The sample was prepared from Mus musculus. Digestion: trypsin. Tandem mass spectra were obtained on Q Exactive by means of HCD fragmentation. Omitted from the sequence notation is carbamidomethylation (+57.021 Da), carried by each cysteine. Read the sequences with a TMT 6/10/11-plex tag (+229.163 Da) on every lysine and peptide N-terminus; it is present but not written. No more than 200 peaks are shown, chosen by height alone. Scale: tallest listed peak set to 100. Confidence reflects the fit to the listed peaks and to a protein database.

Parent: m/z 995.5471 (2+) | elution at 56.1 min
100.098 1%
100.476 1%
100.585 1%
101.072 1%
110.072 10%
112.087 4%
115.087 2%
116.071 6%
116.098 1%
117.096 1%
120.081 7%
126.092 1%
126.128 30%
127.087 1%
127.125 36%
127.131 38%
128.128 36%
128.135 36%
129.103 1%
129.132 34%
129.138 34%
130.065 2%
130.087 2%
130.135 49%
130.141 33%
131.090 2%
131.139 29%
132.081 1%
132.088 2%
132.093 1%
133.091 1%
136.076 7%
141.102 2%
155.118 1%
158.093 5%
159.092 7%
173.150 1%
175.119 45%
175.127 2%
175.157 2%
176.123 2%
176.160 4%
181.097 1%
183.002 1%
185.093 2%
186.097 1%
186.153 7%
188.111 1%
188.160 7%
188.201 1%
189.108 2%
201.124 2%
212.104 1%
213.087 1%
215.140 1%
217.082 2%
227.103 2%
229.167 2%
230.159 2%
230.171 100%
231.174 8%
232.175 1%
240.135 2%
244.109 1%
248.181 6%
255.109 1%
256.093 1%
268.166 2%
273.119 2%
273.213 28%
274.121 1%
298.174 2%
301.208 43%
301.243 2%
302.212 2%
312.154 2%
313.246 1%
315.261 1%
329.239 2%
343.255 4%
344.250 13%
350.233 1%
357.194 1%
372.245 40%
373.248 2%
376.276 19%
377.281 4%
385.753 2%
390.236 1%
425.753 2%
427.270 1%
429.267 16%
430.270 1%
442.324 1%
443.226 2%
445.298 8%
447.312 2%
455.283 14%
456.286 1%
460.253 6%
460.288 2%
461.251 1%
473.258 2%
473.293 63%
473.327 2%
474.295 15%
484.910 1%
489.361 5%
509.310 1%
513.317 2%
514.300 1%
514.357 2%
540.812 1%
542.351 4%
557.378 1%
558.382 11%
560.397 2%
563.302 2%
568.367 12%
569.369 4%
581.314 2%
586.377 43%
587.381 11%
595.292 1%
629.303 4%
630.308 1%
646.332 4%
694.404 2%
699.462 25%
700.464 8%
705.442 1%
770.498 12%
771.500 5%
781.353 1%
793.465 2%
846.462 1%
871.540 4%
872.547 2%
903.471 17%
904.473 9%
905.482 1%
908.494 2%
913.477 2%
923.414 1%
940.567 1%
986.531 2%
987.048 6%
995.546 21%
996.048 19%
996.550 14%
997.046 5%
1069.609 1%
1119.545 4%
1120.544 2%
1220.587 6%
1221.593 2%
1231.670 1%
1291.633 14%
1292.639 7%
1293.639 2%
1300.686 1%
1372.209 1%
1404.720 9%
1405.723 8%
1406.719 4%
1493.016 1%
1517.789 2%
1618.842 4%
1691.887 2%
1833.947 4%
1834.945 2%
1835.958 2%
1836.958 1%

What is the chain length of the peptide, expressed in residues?
17 residues long.

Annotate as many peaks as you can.
ion	m/z
R-NH3 immonium	112.087
reporter ion	126.128
reporter ion	127.125
reporter ion	127.131
reporter ion	128.128
reporter ion	128.135
reporter ion	129.132
reporter ion	129.138
reporter ion	130.135
reporter ion	130.141
reporter ion	131.139
y1-NH3	158.093
W immonium	159.092
y1	175.119
y1 iso1	176.123
internal SL	201.124
internal TI	215.140
internal SE	217.082
intact tag	230.171
intact tag iso1	231.174
intact tag iso2	232.175
internal WG	244.109
y2-NH3	273.119
a1	273.213
b1	301.208
b1 iso1	302.212
a2	344.250
internal LWG	357.194
b2	372.245
b2 iso1	373.248
y4-NH3	443.226
a3	445.298
b3-H2O	455.283
b3-H2O iso1	456.286
y4	460.253
b3	473.293
b3 iso1	474.295
a4	558.382
b4-H2O	568.367
b4-H2O iso1	569.369
b4	586.377
b4 iso1	587.381
y5-NH3	629.303
y5-NH3 iso1	630.308
y5	646.332
b5	699.462
b5 iso1	700.464
b6	770.498
b6 iso1	771.500
b7	871.540
b7 iso1	872.547
y8	903.471
y8 iso1	904.473
y8 iso2	905.482
b8-H2O	940.567
prec²⁺	995.546
prec²⁺ iso1	996.048
prec²⁺ iso2	996.550
prec²⁺ iso3	997.046
b9-H2O	1069.609
y10	1119.545
y10 iso1	1120.544
y11	1220.587
y11 iso1	1221.593
b11	1231.670
y12	1291.633
y12 iso1	1292.639
y12 iso2	1293.639
y13	1404.720
y13 iso1	1405.723
y13 iso2	1406.719
y14	1517.789
y15	1618.842

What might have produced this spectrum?
AATIIATSEGSLWGLDR (near certain)

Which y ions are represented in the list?
y1, y4, y5, y8, y10, y11, y12, y13, y14 and y15.